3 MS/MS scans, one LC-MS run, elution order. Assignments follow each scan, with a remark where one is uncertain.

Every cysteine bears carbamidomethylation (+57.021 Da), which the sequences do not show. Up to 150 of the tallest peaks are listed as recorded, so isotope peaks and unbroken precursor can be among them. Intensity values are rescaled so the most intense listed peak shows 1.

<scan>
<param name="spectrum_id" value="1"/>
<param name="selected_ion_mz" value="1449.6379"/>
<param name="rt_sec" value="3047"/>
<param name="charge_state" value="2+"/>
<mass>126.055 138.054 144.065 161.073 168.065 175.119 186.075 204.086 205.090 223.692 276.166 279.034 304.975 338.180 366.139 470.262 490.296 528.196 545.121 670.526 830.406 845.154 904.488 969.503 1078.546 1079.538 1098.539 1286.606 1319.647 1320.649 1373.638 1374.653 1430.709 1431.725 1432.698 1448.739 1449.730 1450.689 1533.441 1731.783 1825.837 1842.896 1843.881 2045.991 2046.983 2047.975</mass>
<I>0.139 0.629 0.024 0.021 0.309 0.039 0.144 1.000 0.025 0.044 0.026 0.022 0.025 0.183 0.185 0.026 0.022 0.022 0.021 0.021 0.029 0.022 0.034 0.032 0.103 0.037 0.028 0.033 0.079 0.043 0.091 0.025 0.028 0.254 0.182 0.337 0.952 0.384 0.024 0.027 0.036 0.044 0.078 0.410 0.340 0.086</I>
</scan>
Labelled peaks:
  204.086 HexNAc
  138.054 HexNAc fragment
  2045.991 Y1
  2046.983 Y1 isotope
  168.065 HexNAc-2H2O
  366.139 HexHexNAc
  186.075 HexNAc-H2O
  1373.638 y13
  2047.975 Y1 2nd isotope
  1842.896 Y0
  175.119 y1
  1286.606 y12
  969.503 y9
  1098.539 y10
  470.262 b4
  276.166 y2
  1374.653 y13 isotope
  205.090 HexNAc isotope
  144.065 HexNAc fragment
  528.196 Hex2HexNAc
  490.296 y4
Sequence: LEN[Glycan:HexNAc2Hex4]LSSTESGYTATLTR selected as M+1
Estimated probability: 90%
Not ruled out: n/a
Modifications: an N-glycan of composition HexNAc2Hex4 on N3
Theoretical neutral mass: 2896.2707 Da
Protein's organism: Mus musculus

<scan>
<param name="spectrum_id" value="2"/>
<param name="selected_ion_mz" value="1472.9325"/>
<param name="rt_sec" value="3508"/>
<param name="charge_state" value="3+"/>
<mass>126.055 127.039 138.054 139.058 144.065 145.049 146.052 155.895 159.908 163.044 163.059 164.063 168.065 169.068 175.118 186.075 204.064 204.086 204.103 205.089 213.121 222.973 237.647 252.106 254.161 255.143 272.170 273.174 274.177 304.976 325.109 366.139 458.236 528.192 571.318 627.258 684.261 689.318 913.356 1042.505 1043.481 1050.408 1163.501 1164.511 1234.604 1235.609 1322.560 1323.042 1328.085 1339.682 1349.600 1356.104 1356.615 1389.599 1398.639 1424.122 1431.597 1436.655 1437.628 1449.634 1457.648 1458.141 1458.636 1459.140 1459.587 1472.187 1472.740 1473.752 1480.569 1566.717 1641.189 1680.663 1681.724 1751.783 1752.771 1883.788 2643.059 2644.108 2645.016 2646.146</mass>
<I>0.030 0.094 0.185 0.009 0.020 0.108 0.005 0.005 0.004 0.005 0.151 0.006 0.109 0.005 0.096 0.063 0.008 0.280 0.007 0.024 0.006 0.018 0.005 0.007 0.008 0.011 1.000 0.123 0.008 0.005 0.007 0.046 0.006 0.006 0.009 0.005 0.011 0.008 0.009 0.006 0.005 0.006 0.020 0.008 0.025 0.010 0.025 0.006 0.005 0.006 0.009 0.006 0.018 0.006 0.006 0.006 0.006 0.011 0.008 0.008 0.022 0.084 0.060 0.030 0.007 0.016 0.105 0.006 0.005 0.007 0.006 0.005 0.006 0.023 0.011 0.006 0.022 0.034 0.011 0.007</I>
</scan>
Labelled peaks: nothing assigned
Sequence: unidentified

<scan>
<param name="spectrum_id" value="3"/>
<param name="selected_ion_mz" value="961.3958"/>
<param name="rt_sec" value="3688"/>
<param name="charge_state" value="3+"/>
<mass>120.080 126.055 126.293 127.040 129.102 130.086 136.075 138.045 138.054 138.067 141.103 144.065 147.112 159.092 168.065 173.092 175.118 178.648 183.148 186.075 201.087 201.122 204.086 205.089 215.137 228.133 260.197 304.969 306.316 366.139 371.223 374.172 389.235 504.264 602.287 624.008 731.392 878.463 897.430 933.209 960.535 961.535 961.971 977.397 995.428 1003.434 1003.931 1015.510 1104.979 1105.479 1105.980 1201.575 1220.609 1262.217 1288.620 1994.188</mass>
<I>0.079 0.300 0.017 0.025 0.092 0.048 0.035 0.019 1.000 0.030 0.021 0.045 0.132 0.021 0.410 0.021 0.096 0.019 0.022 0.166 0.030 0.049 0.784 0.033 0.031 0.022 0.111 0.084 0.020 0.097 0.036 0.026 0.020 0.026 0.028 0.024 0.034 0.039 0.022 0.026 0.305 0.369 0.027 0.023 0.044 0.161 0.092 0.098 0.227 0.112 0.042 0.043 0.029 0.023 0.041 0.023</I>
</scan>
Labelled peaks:
  138.054 HexNAc fragment
  204.086 HexNAc
  168.065 HexNAc-2H2O
  1104.979 Y1++
  186.075 HexNAc-H2O
  1003.434 Y0++
  147.112 y1
  1105.479 Y1++ isotope
  260.197 y2
  1015.510 y8
  366.139 HexHexNAc
  1003.931 Y0++ isotope
  129.102 y1-H2O
  120.080 immonium F
  130.086 y1-NH3
  144.065 HexNAc fragment
  1105.980 Y1++ 2nd isotope
  1288.620 y10
  878.463 y7
  371.223 y3-H2O
  731.392 y6
  205.089 HexNAc isotope
  201.087 b2
  504.264 y4
  228.133 internal NL
  173.092 a2
  159.092 immonium W
  389.235 y3
Sequence: AEDCNQSWHFNLDEIK plus an N-glycan near 876 Da; its composition is open
Estimated probability: 90%
Not ruled out: n/a

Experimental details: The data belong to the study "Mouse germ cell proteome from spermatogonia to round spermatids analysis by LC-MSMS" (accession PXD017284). Species: Mus musculus. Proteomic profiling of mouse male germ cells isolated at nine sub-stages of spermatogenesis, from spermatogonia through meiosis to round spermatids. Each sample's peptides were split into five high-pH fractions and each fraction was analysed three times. Experimental condition: material: male germ cells; fraction: fraction 1. Peptides were generated by digestion with trypsin. Instrument: Q Exactive HF (fragmentation by HCD).